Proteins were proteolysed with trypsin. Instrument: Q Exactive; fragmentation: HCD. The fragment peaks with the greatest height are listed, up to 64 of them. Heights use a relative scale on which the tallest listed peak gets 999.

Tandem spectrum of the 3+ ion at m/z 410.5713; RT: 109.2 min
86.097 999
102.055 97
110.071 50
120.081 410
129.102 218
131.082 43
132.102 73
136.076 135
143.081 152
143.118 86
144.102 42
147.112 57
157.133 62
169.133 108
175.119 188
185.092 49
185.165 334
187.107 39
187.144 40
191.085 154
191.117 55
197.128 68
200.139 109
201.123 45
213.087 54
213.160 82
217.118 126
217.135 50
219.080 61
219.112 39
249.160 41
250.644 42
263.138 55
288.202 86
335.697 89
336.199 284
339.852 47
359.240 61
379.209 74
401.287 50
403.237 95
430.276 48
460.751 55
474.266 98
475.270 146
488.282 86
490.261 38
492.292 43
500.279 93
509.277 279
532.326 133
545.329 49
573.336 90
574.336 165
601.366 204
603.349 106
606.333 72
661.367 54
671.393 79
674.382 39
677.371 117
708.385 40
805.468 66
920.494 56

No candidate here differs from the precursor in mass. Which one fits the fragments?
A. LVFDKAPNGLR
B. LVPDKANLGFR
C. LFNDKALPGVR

B

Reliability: 99%
Interpreted peaks: 175.119: y1, 379.209: y3, 492.292: y4, 606.333: y5, 677.371: y6, 805.468: y7, 403.237: y7++, 920.494: y8, 460.751: y8++, 509.277: y9++, 339.852: y9+++, 213.160: b2, 475.270: y4-NH3, 185.165: a2, 169.133: internal-VP-CO, 185.092: internal-PD-CO, 197.128: internal-VP, 200.139: internal-KA, 213.087: internal-PD, 86.097: imm(L/I), 120.081: imm(F)